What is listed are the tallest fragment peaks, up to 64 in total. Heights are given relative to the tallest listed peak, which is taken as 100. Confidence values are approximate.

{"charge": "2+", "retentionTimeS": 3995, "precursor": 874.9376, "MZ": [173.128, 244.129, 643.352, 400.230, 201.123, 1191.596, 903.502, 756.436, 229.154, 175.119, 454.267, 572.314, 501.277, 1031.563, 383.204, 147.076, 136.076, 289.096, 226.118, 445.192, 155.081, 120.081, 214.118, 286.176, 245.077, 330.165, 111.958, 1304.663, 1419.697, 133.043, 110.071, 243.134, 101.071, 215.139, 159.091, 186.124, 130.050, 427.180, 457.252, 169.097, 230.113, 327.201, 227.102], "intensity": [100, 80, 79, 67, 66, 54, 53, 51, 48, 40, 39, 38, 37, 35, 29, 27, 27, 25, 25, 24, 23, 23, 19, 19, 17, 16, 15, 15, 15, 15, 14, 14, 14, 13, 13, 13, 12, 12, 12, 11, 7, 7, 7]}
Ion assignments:
y1 +R	175.12
y3 +PQ	400.23
y4 +T	501.28
y5 +A	572.31
y6 +A	643.35
y7 +L	756.44
y8 +F	903.50
y9 +Q	1031.56
y10 +C[Carbamidomethyl]	1191.60
y12 +DL	1419.70
b2 +SL	201.12
b3 +E	330.17
b4 +D	445.19
y3-NH3	383.20
b4-H2O	427.18
a2	173.13
internal LE-CO	215.14
internal PQ	226.12
internal LE	243.13
internal AAT	244.13
internal ED	245.08
internal C[Carbamidomethyl]Q	289.10
imm. Q	101.07
imm. F	120.08
imm. C(cam)	133.04
Peptide: SLEDLC[Carbamidomethyl]QFLAATPQR (confidence 99%)
Mass error: +2.5 ppm | Matched intensity: 74% | Bonds covered: 12 of 14 | Protein's organism: Synechococcus elongatus | Measured neutral mass: 1747.861 Da | Residues the ladder does not order: S1-L2, P13-Q14

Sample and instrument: The biological material was derived from Synechococcus elongatus PCC 7942 = FACHB-805. Recorded for this sample: strain: PCC 7942; material: isolated thylakoid membranes; genotype: wild type; medium: BG11; treatment: growth light (40 µmol photons m-2 s-1); time: 14 days. The peptides come from proteins digested with trypsin. Instrument: Q Exactive.